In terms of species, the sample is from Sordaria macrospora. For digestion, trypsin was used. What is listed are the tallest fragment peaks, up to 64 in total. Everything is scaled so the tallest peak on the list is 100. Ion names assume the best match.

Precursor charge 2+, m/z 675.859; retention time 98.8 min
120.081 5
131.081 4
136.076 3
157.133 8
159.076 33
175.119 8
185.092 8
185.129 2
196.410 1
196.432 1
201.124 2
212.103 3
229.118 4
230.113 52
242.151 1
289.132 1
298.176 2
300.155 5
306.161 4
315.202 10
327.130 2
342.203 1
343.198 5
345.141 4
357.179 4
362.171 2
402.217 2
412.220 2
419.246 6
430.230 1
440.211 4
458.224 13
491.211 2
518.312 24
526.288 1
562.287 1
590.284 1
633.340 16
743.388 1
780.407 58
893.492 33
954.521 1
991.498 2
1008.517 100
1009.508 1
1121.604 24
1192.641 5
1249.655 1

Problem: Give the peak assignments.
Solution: {"y1 +R": 175.119, "y2 +M": 306.161, "y3 +L": 419.246, "y4 +V": 518.312, "y5 +D": 633.340, "y6 +F": 780.407, "y7 +I": 893.492, "y8 +D": 1008.517, "y9 +I": 1121.604, "y10 +A": 1192.641, "y11 +G": 1249.655, "b2 +TG": 159.076, "b3 +A": 230.113, "b4 +I": 343.198, "b5 +D": 458.224, "y2-17": 289.132, "y3-17": 402.217, "y8-17": 991.498, "b3-18": 212.103, "b5-18": 440.211, "a2": 131.081, "a4": 315.202, "a5": 430.230, "internal AI-28": 157.133, "internal AI": 185.129, "internal ID-28": 201.124, "internal ID": 229.118, "internal GAI": 242.151, "internal AID": 300.155, "internal IDI": 342.203, "internal GAID": 357.179, "internal FDV": 362.171, "internal DIFD": 491.211, "imm. F": 120.081}

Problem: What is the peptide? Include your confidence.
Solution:
#1 TGAIDIFDVLMR (confidence 99%)

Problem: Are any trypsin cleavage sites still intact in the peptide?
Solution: No.

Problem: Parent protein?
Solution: Ankyrin repeat protein (SMACR_09124, A0A8S8ZE67), residues 525 to 536.